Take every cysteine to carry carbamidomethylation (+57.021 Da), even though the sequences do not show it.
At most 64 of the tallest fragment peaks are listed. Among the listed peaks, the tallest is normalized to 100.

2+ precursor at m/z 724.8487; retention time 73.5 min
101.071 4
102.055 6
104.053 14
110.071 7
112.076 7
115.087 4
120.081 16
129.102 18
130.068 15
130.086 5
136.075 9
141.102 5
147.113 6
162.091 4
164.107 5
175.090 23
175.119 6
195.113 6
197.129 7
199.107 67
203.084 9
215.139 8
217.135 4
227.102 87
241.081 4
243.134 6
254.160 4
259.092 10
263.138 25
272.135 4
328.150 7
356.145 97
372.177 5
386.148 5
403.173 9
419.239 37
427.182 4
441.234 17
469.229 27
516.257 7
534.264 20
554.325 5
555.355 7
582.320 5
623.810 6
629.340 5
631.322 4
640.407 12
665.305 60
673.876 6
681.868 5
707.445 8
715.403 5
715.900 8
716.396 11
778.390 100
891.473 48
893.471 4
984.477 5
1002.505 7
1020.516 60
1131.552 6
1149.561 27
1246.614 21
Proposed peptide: MAPEEIIMDRPF (prob. 99%)
Modifications: none; Theoretical neutral mass: 1447.6840 Da; Explained intensity: 78%; Order not fixed by the main ion series: M1-A2, P11-F12
Assigned peaks:
- 263.138: y2
- 419.239: y3
- 534.264: y4
- 665.305: y5
- 778.390: y6
- 891.473: y7
- 1020.516: y8
- 1149.561: y9
- 1246.614: y10
- 623.810: y10^2
- 203.084: b2
- 516.257: y4-18
- 1002.505: y8-18
- 1131.552: y9-18
- 175.090: a2
- 199.107: internal PE-28
- 215.139: internal EI-28
- 227.102: internal PE
- 241.081: internal EE-18
- 243.134: internal EI
- 254.160: internal RP
- 259.092: internal EE
- 272.135: internal DR
- 356.145: internal PEE
- 372.177: internal EEI
- 403.173: internal MDR
- 427.182: internal APEE
- 469.229: internal PEEI
- 102.055: immonium E
- 104.053: immonium M
- 120.081: immonium F

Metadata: This sample is of Homo sapiens origin. Note that fragmentation was by HCD.